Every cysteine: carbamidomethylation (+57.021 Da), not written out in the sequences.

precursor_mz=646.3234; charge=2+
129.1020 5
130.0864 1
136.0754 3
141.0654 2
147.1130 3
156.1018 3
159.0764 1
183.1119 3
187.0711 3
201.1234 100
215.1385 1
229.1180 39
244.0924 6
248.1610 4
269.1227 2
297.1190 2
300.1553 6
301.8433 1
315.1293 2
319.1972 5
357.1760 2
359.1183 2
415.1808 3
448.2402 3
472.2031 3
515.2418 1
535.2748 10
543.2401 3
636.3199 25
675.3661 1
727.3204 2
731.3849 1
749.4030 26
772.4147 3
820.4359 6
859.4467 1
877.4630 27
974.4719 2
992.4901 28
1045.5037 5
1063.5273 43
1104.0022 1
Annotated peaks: y1 at 147.1130; y2 at 248.1610; y3 at 319.1972; y4 at 448.2402; y5 at 535.2748; y6 at 636.3199; y7 at 749.4030; y8 at 820.4359; y9 at 877.4630; y10 at 992.4901; y11 at 1063.5273; b2 at 229.1180; b3 at 300.1553; b4 at 415.1808; b5 at 472.2031; b6 at 543.2401; y1-H2O at 129.1020; y1-NH3 at 130.0864; y9-H2O at 859.4467; y10-H2O at 974.4719; a2 at 201.1234; AD-CO internal at 159.0764; AD internal at 187.0711; LT internal at 215.1385; ADG internal at 244.0924; ADGA internal at 315.1293; IADG internal at 357.1760
Ranked matches:
1. DIADGALTSEATK, firm, 99%
Modified residues: none
Formula: C53H90N14O23
Theoretical neutral mass: 1290.6303 Da
Matched intensity: 92%
Bond coverage: 11 of 12
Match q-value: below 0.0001
Order not fixed by the main ion series: D1-I2

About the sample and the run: This one is from Sordaria macrospora. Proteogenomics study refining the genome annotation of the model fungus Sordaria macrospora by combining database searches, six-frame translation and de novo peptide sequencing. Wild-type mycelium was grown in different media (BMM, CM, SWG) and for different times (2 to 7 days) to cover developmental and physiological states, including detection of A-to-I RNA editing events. Experimental condition: strain: R19027 (wild type); genotype: wild type; genome: PRJNA391581; material: mycelium; time: 7 days; medium: BMM liquid medium; method: trypsin digestion, pH 8. Digestion enzyme: trypsin.